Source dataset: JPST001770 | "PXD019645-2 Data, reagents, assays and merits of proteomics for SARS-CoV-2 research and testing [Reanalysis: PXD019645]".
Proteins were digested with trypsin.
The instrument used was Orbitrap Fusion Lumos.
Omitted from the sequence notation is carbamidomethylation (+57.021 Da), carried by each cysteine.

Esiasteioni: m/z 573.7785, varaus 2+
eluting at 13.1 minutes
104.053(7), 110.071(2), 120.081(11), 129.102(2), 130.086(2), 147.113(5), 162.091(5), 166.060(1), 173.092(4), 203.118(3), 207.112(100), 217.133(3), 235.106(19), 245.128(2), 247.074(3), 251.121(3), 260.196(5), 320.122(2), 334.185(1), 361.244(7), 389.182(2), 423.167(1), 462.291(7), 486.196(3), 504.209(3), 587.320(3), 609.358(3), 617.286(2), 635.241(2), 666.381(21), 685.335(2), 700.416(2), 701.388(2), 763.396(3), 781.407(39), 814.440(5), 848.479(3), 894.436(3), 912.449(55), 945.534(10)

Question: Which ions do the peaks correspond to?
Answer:
y1+: 147.11
y2+: 260.20
y3+: 361.24
y4+: 462.29
y5+: 609.36
y6+: 666.38
y7+: 781.41
y8+: 912.45
b2+: 235.11
y1-H2O+: 129.10
y1-NH3+: 130.09
y7-H2O+: 763.40
y8-H2O+: 894.44
a2+: 207.11
internal MD: 247.07
internal DGF: 320.12
M immonium: 104.05
F immonium: 120.08

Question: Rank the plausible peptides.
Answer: SFMDGFTTLK - confident, 99%

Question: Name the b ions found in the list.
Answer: b2.